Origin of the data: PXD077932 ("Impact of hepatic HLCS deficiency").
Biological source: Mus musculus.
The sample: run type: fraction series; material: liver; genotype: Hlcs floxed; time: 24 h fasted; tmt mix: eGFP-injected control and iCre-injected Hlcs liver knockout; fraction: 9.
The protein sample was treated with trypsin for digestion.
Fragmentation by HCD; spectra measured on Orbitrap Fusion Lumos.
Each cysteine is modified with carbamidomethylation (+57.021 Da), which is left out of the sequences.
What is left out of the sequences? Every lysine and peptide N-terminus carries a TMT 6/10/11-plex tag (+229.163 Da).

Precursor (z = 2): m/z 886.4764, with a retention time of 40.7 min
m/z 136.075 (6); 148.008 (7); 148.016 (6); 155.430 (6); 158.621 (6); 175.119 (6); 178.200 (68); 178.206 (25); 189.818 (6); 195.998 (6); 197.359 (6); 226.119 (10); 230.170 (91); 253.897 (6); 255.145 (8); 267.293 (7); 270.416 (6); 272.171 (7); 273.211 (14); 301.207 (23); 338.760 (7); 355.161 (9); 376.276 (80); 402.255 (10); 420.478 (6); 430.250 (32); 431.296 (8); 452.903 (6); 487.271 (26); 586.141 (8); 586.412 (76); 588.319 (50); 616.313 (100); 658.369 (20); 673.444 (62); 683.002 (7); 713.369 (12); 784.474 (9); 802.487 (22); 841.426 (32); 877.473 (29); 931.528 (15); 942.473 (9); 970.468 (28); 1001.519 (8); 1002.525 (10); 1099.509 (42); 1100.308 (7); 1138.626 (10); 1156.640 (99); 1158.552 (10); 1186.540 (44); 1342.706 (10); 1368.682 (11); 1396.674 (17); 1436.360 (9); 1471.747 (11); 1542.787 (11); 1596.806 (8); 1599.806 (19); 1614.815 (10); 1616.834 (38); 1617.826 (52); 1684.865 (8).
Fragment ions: 376.276: y1, 586.412: y3, 673.444: y4, 802.487: y5, 931.528: y6, 1156.640: y8, 1342.706: y10, 1471.747: y11, 301.207: b1, 430.250: b2, 487.271: b3, 616.313: b4, 713.369: b5, 841.426: b6, 970.468: b7, 1099.509: b8, 1186.540: b9, 1396.674: b11, 784.474: y5-H2O, 1138.626: y8-H2O, 273.211: a1, 402.255: a2, 588.319: a4, 942.473: a7, 1158.552: a9, 1368.682: a11, 877.473: precursor-H2O 2+, 226.119: int PQ, 355.161: int EPQ, 230.170: intact tag
Shortlist:
1. AEGEPQEESPLK: 0.99
Modifications: only the fixed ones | Chemical formula: C71[13C]8H128N16[15N]2O27 | Calculated mass: 1770.9405 Da | Explained intensity: 70% | Backbone bonds with an ion: 10 of 11 | From protein: Bcl-2-associated transcription factor 1 (Bclaf1, Q8K019) | Location: 169-180 | Taxon: Mus musculus | Precursor neutral mass: 1770.938 Da | Order not fixed by the main ion series: P10-L11